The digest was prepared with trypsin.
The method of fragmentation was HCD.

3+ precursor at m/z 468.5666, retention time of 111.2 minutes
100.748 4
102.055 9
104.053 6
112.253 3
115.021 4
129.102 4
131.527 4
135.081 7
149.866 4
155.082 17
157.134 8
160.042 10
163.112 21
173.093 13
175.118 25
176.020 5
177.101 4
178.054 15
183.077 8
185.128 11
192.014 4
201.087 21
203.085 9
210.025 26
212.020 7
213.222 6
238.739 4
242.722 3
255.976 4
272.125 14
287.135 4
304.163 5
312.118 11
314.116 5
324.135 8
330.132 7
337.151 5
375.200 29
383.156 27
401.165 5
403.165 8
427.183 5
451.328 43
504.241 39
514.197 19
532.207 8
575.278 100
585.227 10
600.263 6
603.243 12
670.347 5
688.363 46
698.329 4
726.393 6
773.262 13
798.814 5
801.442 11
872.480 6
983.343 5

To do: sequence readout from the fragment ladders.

Neutral mass 1402.678 Da (precursor m/z 468.5666, 3+).

With water plus a proton (19.018) as the starting point, the y ladder from the C-terminus reads:
y1 175.118: +156.100 = R
y2 304.163: +129.045 = E
y3 375.200: +71.037 = A
y4 504.241: +129.041 = E
y5 575.278: +71.037 = A
y6 688.363: +113.085 = L/I
y7 801.442: +113.079 = L/I
y8 872.480: +71.038 = A
Intact peptide (MH+) less the final y ion: 531.21 = an open gap

Reading the b ions from the N-terminus, with a proton (1.007) as the start:
b2 201.087: +200.080 = a gap consistent with A + E
b3 330.132: +129.045 = E
b4 401.165: +71.033 = A
b5 532.207: +131.042 = M
b6 603.243: +71.036 = A

Sequence with mass gaps: (200.080 Da)EAMALLAEAER. Any L could be I.

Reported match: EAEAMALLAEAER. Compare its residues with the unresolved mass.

Gap 200.080 -> EA (200.080)
The whole peptide comes to 1402.676 Da, against 1402.678 measured.

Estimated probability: 99%
Peak annotations:
| m/z | ion |
|---|---|
| 102.055 | a1+ |
| 104.053 | immonium M |
| 157.134 | int. AL-CO |
| 173.093 | a2+ |
| 175.118 | y1+ |
| 183.077 | b2-H2O+ |
| 185.128 | int. AL |
| 201.087 | b2+ |
| 203.085 | int. AM |
| 272.125 | int. AEA |
| 287.135 | y2-NH3+ |
| 304.163 | y2+ |
| 312.118 | b3-H2O+ |
| 330.132 | b3+ |
| 375.200 | y3+ |
| 383.156 | b4-H2O+ |
| 401.165 | b4+ |
| 403.165 | int. AEAM |
| 504.241 | y4+ |
| 514.197 | b5-H2O+ |
| 532.207 | b5+ |
| 575.278 | y5+ |
| 585.227 | b6-H2O+ |
| 603.243 | b6+ |
| 670.347 | y6-H2O+ |
| 688.363 | y6+ |
| 801.442 | y7+ |
| 872.480 | y8+ |